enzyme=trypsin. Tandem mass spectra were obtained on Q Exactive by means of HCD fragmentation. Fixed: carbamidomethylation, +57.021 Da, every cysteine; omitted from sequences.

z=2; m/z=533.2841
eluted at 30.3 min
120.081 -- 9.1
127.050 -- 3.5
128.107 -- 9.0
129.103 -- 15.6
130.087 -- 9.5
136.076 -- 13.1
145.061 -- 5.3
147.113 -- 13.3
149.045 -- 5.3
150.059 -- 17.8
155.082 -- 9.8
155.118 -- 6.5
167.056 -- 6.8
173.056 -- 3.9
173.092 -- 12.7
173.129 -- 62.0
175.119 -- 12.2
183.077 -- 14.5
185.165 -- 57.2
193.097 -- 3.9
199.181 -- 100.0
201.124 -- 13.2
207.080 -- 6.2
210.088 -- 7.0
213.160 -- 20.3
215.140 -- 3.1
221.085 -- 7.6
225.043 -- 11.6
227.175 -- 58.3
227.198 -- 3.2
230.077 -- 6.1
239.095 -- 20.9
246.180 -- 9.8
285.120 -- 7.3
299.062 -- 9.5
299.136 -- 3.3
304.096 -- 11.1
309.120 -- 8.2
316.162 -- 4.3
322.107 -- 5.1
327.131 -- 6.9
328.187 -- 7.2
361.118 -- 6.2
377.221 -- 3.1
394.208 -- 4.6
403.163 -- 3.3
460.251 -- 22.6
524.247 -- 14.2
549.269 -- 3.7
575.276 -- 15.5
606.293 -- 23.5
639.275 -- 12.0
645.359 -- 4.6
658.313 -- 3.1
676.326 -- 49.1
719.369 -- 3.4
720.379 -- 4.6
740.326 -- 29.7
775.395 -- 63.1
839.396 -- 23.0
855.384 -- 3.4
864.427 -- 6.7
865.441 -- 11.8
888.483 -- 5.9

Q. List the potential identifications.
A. LLVTDTTM(+15.99)R
Reliability: secure

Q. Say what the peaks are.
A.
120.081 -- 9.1 n/a
127.050 -- 3.5 n/a
128.107 -- 9.0 n/a
129.103 -- 15.6 n/a
130.087 -- 9.5 n/a
136.076 -- 13.1 n/a
145.061 -- 5.3 n/a
147.113 -- 13.3 n/a
149.045 -- 5.3 n/a
150.059 -- 17.8 n/a
155.082 -- 9.8 n/a
155.118 -- 6.5 n/a
167.056 -- 6.8 n/a
173.056 -- 3.9 n/a
173.092 -- 12.7 n/a
173.129 -- 62.0 n/a
175.119 -- 12.2 y1
183.077 -- 14.5 n/a
185.165 -- 57.2 n/a
193.097 -- 3.9 n/a
199.181 -- 100.0 a2
201.124 -- 13.2 n/a
207.080 -- 6.2 n/a
210.088 -- 7.0 n/a
213.160 -- 20.3 n/a
215.140 -- 3.1 n/a
221.085 -- 7.6 n/a
225.043 -- 11.6 n/a
227.175 -- 58.3 b2
227.198 -- 3.2 n/a
230.077 -- 6.1 n/a
239.095 -- 20.9 n/a
246.180 -- 9.8 n/a
285.120 -- 7.3 n/a
299.062 -- 9.5 n/a
299.136 -- 3.3 n/a
304.096 -- 11.1 n/a
309.120 -- 8.2 n/a
316.162 -- 4.3 n/a
322.107 -- 5.1 n/a
327.131 -- 6.9 n/a
328.187 -- 7.2 n/a
361.118 -- 6.2 n/a
377.221 -- 3.1 n/a
394.208 -- 4.6 n/a
403.163 -- 3.3 n/a
460.251 -- 22.6 y4-CH4SO
524.247 -- 14.2 y4
549.269 -- 3.7 n/a
575.276 -- 15.5 y5-CH4SO
606.293 -- 23.5 n/a
639.275 -- 12.0 y5
645.359 -- 4.6 n/a
658.313 -- 3.1 n/a
676.326 -- 49.1 y6-CH4SO
719.369 -- 3.4 n/a
720.379 -- 4.6 n/a
740.326 -- 29.7 y6
775.395 -- 63.1 y7-CH4SO
839.396 -- 23.0 y7
855.384 -- 3.4 n/a
864.427 -- 6.7 n/a
865.441 -- 11.8 n/a
888.483 -- 5.9 y8-CH4SO

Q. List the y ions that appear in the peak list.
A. y1, y4, y5, y6 and y7.

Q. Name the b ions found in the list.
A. b2.